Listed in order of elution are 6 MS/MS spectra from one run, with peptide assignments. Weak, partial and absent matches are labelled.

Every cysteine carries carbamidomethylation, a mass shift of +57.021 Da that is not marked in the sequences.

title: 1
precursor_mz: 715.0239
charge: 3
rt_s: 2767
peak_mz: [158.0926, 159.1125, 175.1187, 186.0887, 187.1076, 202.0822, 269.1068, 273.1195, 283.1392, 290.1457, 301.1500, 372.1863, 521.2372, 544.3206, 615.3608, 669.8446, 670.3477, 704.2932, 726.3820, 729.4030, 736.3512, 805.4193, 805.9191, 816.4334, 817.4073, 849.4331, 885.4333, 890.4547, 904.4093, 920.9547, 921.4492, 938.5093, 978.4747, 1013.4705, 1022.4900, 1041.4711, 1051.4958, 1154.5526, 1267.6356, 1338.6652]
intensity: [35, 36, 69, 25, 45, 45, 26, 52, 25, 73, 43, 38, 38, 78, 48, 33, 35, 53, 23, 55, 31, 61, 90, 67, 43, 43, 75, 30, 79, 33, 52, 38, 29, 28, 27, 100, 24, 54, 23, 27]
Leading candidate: VSNACGTIALIHSIANNDDR at M+2
Assignment confidence: 99%
Taxon: Psylliodes chrysocephalus
Interpreted peaks: 1041.4711 -> y9, 805.9191 -> y15^2 iso1, 904.4093 -> y8, 885.4333 -> y16^2, 290.1457 -> y2, 175.1187 -> y1, 805.4193 -> y15^2, 1154.5526 -> y10, 704.2932 -> y6, 921.4492 -> y17^2 iso1, 273.1195 -> y2-NH3, 187.1076 -> b2, 202.0822 -> int SN, 301.1500 -> b3, 521.2372 -> y9^2, 372.1863 -> b4, 159.1125 -> a2, 158.0926 -> y1-NH3, 670.3477 -> y12^2 iso1, 920.9547 -> y17^2, 669.8446 -> y12^2, 1338.6652 -> y12, 186.0887 -> int NA, 283.1392 -> b3-H2O, 1267.6356 -> y11, 726.3820 -> y13^2

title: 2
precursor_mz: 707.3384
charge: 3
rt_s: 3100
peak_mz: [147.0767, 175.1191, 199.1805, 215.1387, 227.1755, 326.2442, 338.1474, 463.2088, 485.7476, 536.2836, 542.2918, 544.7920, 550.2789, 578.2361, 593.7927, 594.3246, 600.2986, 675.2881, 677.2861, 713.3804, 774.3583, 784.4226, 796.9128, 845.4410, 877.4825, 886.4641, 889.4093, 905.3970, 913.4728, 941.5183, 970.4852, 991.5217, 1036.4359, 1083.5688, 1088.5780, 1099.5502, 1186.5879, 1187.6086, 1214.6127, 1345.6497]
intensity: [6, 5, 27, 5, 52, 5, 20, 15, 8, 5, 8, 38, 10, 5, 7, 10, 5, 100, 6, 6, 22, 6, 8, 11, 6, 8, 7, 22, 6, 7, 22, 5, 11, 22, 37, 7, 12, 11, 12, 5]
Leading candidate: KQDEVLAEGLMMVPDCQR at M+1
Assignment confidence: 99%
Taxon: Psylliodes chrysocephalus
Interpreted peaks: 675.2881 -> y5, 970.4852 -> b9, 905.3970 -> y7, 1083.5688 -> b10, 774.3583 -> y6, 338.1474 -> y5^2, 463.2088 -> y3, 1214.6127 -> b11, 1036.4359 -> y8, 485.7476 -> b9^2, 542.2918 -> b10^2, 913.4728 -> b8, 713.3804 -> b6, 784.4226 -> b7, 1345.6497 -> b12, 175.1191 -> y1, 578.2361 -> y4, 600.2986 -> b5

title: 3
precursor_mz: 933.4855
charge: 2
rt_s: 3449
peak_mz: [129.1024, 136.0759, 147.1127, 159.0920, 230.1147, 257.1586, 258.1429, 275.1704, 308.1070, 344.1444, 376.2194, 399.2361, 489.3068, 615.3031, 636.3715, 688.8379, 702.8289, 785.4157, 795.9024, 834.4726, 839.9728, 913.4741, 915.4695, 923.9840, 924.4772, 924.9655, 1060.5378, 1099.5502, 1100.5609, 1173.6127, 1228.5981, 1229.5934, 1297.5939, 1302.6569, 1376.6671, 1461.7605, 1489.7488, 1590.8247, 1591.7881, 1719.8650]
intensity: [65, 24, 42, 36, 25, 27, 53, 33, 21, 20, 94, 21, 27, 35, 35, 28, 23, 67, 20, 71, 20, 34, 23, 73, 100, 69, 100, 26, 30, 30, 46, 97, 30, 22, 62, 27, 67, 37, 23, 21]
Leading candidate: RLESIADQWEFLTQK at M+2
Assignment confidence: 99%
Taxon: Psylliodes chrysocephalus
Interpreted peaks: 1229.5934 -> b10 iso1, 376.2194 -> y3, 785.4157 -> b7, 129.1024 -> y1-H2O, 258.1429 -> y2-NH3, 1228.5981 -> b10, 147.1127 -> y1, 159.0920 -> imm W, 636.3715 -> y5, 913.4741 -> b8, 275.1704 -> y2, 1100.5609 -> b9 iso1, 489.3068 -> y4, 257.1586 -> y2-H2O, 1099.5502 -> b9, 399.2361 -> b3

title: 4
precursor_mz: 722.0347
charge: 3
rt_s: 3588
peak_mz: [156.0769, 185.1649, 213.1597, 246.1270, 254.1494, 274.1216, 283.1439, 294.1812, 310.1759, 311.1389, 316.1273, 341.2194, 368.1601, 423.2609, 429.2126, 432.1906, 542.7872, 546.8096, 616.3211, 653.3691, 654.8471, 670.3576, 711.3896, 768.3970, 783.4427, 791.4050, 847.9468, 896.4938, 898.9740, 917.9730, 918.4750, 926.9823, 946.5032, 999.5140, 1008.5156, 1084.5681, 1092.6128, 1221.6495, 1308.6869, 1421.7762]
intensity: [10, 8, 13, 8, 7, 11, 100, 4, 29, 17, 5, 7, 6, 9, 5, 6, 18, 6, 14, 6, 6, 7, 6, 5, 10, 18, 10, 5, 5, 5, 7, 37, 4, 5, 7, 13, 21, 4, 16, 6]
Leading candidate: FYGTLCISEPVKDMVIYK at M+1
Assignment confidence: 99%
Taxon: Psylliodes chrysocephalus
Interpreted peaks: 283.1439 -> a2, 926.9823 -> y16^2, 310.1759 -> y2, 1092.6128 -> y9, 791.4050 -> y13^2, 311.1389 -> b2, 1308.6869 -> y11, 213.1597 -> int VI, 274.1216 -> int LC, 847.9468 -> y14^2, 423.2609 -> y3, 185.1649 -> int VI-CO, 246.1270 -> int LC-CO, 670.3576 -> int PVKDMV, 1008.5156 -> y17^2, 918.4750 -> y16-H2O^2 iso1, 432.1906 -> int GTLC, 546.8096 -> y9^2, 368.1601 -> b3, 711.3896 -> y12^2, 653.3691 -> y5, 1421.7762 -> y12, 654.8471 -> y11^2, 768.3970 -> y6, 896.4938 -> y7, 917.9730 -> y16-H2O^2, 999.5140 -> y17-H2O^2, 1221.6495 -> y10

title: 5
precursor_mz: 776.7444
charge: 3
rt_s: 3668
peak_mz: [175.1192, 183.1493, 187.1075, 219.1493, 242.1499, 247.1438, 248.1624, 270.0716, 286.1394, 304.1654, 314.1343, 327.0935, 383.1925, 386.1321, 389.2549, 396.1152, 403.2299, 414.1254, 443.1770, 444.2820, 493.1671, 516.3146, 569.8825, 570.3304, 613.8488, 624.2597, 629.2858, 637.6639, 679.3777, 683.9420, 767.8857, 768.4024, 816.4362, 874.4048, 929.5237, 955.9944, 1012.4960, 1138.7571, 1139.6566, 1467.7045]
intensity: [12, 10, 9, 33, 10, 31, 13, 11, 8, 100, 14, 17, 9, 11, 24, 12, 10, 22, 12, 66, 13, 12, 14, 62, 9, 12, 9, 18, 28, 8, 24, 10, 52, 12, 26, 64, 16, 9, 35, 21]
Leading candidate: VFGLPGVEFYGQHQNPIPVTK at M+1
Assignment confidence: 85%
Taxon: Psylliodes chrysocephalus
Interpreted peaks: 304.1654 -> b3, 444.2820 -> y4, 955.9944 -> y17^2, 219.1493 -> a2, 247.1438 -> b2, 248.1624 -> y2, 383.1925 -> int PGVE, 286.1394 -> int GVE

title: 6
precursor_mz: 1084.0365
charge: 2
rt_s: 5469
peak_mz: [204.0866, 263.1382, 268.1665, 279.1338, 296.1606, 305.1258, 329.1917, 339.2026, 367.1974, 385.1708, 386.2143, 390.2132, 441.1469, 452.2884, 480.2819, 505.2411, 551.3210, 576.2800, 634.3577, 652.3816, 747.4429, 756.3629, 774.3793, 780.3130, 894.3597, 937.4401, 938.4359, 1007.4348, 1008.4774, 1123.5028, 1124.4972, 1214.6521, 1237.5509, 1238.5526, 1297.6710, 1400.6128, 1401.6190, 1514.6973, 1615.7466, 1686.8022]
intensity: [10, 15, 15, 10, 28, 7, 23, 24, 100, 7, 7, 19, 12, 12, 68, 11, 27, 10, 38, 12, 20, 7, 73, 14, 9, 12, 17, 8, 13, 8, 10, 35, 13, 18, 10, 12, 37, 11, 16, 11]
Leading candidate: DFNSPFMLPIDNVFTVPGR at M+1
Assignment confidence: 35%
Next best: DFN[+0.9840]SPFMLPIDNVFTVPGR (confidence 5%)
Either deamidation, or the instrument picked a heavier isotope.
Interpreted peaks, taking the likeliest candidate: 1214.6521 -> y11, 329.1917 -> y3

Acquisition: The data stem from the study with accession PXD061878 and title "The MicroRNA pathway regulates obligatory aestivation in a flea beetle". The sample originates from Psylliodes chrysocephalus. Conditions of this sample: material: whole body, adult females (pool of 4). Cleaved with trypsin. Setup: Q Exactive, HCD.